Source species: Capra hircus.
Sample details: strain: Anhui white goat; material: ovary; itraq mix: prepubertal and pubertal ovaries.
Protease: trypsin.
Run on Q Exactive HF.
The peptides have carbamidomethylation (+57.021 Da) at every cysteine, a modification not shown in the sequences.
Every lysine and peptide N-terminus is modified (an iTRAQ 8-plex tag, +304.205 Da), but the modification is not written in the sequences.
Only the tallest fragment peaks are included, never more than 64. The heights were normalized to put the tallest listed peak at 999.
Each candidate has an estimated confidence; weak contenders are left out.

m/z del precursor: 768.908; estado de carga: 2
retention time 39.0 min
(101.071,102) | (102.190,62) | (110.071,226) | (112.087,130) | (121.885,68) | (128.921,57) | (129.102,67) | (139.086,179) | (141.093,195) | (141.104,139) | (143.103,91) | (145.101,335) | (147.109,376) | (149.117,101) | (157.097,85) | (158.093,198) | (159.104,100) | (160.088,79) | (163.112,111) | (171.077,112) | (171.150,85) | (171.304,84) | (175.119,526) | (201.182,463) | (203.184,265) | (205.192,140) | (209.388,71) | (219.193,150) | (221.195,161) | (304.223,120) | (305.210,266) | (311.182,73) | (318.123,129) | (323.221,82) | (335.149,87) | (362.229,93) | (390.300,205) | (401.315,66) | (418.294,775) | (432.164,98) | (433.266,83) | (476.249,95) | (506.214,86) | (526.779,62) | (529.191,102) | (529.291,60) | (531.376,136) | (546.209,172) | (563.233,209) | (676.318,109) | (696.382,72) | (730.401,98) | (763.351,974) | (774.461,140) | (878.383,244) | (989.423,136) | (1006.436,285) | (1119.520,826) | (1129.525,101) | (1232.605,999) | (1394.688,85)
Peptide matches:
1. ILQDSLGGNCR, firm, 99%
Modifications: only the fixed ones
Molecular formula: C56[13C]7H109N20[15N]O21S
Matched intensity: 48%
Neutral mass: 1535.801 Da
Order taken from the database: G8-N9
Fragment matches: 175.119 y1+; 335.149 y2+; 506.214 y4+; 563.233 y5+; 676.318 y6+; 763.351 y7+; 878.383 y8+; 1006.436 y9+; 1119.520 y10+; 418.294 b1+; 531.376 b2+; 774.461 b4+; 158.093 y1-NH3+; 318.123 y2-NH3+; 432.164 y3-NH3+; 546.209 y5-NH3+; 390.300 a1+; 101.071 immonium Q; 112.087 immonium R-NH3; 305.210 cleaved tag